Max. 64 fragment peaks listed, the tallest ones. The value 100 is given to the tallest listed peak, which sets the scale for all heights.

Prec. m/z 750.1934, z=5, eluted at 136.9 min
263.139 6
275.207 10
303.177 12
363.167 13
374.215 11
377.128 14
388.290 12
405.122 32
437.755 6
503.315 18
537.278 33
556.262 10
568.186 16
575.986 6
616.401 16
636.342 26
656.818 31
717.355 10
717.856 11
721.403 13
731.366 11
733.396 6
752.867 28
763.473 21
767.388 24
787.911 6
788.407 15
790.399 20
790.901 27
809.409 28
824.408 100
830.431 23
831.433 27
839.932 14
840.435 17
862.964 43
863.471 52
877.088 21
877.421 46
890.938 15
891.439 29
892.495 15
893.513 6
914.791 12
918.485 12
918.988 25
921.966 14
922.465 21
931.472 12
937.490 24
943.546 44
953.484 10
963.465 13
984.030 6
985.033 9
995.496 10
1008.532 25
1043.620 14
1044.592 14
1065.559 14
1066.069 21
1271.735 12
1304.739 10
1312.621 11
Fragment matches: none made
Likeliest peptide: none found

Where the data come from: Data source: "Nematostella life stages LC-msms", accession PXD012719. Derived from Nematostella vectensis. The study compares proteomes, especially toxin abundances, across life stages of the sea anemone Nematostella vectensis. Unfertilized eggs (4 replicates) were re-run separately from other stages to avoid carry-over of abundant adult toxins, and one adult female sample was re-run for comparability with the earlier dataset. Protein cleavage by trypsin. Spectra from Q Exactive, fragmentation method HCD.